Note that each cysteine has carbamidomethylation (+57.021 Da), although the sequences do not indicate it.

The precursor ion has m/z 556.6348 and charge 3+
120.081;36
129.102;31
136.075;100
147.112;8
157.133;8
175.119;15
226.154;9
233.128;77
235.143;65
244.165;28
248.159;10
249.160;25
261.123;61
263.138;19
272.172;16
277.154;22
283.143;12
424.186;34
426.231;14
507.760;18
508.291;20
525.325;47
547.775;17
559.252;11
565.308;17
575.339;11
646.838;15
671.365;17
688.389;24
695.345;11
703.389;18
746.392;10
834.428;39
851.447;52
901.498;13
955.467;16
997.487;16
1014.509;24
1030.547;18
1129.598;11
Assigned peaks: 129.102 (y1-H2O), 136.075 (imm Y), 147.112 (y1), 226.154 (y2-H2O), 235.143 (a2), 244.165 (y2), 263.138 (b2), 565.308 (y10++), 646.838 (y11++), 901.498 (y8), 1030.547 (y9), 1129.598 (y10)
Rank 1: VYLYVEGEKTELPK
Conf.: very strong, 99%
Chemical formula: C78H122N16O24
Precursor error: +0.5 ppm
Matched intensity: 33%
Cleavages seen: 7 of 13
Protein match: D-lyxose ketol-isomerase (BATR1942_20820, A0ABM5M4M5)
Protein positions: 91-104
Precursor neutral mass: 1666.883 Da
Residues the ladder does not order: V1-Y2, G7-L12

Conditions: Sampled organism(s): Bacillus atrophaeus ATCC 9372. Recorded for this sample: strain: ATCC 9372; material: spores; extract: SDS-PAGE single band, trypsin digest. The digest was prepared with trypsin. Which instrument? Q Exactive HF.